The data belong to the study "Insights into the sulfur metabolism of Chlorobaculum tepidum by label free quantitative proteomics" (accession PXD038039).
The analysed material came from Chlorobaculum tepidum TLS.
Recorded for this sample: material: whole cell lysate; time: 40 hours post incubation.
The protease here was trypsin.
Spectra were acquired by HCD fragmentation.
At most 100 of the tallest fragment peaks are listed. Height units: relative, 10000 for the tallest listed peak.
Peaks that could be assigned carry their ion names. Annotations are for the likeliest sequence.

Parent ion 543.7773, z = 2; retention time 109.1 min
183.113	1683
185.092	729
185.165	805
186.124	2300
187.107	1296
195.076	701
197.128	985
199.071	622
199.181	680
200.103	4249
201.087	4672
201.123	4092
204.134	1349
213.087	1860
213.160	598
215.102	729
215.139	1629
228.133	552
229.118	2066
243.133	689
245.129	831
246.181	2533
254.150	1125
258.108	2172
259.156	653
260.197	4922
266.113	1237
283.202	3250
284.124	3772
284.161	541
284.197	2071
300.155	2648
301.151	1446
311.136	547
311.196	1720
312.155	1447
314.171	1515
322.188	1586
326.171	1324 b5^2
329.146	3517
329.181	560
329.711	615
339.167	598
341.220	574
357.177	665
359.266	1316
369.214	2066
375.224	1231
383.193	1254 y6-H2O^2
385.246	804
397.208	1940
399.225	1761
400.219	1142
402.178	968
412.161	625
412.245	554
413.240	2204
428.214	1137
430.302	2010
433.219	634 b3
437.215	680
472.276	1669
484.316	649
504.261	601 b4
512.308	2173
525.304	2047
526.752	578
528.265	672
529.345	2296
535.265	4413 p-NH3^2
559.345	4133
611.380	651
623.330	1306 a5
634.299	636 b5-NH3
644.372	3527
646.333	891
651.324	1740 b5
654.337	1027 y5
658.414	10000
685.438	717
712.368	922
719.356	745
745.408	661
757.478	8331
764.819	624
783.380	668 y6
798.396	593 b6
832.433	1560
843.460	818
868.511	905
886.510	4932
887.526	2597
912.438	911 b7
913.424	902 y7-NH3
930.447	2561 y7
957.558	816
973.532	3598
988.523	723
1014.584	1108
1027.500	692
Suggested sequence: RFEAFFNR (confidence 0.90)
PTMs: none | Share of listed intensity explained: 11% | Bonds covered: 7 of 7 | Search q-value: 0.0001 | Taxon: Chlorobaculum tepidum
Looks chimeric with: AGAEVVEALVK/2 at m/z 543.31, with b3 200.103, y2 246.181, b4 329.146, y3 359.266, b5 428.214, y4 430.302, y5 559.345, y6 658.414, y7 757.478, y9 957.558, y10 1014.584